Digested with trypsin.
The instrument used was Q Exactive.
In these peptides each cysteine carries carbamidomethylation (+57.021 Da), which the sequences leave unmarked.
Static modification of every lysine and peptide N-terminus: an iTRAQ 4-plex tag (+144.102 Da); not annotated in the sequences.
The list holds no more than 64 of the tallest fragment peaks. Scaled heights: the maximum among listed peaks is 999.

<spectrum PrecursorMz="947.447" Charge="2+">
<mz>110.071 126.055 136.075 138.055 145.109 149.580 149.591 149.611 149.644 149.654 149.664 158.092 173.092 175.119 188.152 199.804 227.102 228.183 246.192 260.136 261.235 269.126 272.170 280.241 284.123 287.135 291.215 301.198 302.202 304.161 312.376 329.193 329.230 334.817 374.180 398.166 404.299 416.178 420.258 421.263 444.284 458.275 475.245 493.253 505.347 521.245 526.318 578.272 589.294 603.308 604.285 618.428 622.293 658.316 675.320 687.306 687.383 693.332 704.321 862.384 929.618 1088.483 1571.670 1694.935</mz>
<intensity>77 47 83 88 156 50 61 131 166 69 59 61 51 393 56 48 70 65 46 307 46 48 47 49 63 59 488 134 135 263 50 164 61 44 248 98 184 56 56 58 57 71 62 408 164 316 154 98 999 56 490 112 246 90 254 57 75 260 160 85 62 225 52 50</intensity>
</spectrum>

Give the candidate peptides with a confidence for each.
1. DNFTAIPEGTN[+0.9840]GVEER - 99%

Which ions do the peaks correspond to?
589.29: y5+
604.29: b4-H2O+
493.25: a3+
175.12: y1+
521.25: b3+
260.14: b1+
304.16: y2+
693.33: b5+
675.32: b5-H2O+
374.18: b2+
622.29: b4+
1088.48: y10+
704.32: y6+
145.11: whole tag
862.38: y8+
227.10: internal PE
284.12: internal PEG
158.09: y1-NH3+
287.14: y2-NH3+
416.18: y3-NH3+
173.09: internal TA

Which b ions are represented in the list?
b1, b2, b3, b4 and b5.